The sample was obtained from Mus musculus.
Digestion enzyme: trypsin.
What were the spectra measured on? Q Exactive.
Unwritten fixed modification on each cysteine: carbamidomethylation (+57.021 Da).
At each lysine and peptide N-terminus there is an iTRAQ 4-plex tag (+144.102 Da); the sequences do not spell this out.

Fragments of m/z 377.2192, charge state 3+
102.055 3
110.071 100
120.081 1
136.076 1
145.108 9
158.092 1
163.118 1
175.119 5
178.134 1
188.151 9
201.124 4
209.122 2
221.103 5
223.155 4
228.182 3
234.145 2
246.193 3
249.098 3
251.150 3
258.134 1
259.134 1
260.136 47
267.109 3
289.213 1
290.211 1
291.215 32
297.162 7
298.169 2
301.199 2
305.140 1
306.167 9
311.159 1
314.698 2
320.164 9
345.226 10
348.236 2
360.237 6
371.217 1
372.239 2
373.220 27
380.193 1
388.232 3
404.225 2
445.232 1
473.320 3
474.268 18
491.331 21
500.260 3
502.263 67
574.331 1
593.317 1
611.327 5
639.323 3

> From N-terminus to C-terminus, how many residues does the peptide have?
Residues: 7.

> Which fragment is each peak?
102.055 = E immonium; 110.071 = H immonium; 145.108 = tag ion; 201.124 = int LS; 223.155 = int HL-CO; 249.098 = int EH-H2O; 251.150 = int HL; 260.136 = b1+; 267.109 = int EH; 291.215 = y1+; 311.159 = b4-H2O++; 314.698 = y4++; 320.164 = b4++; 345.226 = a2+; 360.237 = y2-H2O+; 371.217 = parent-H2O+++; 373.220 = b2+; 380.193 = int LEH; 473.320 = y3-H2O+; 474.268 = a3+; 491.331 = y3+; 502.263 = b3+; 611.327 = a4+; 639.323 = b4+

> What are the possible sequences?
  DLEHLSK | 0.95

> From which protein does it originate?
Protein disulfide-isomerase A4 (Pdia4, P08003), residues 616 to 622.

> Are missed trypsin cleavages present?
No.

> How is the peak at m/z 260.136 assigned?
The peak at m/z 260.136 is the ion b1+, which here means the first residue (D), charge 1+.

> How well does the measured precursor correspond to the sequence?
By calculation the m/z is 377.2200, which means an error of -2.2 ppm.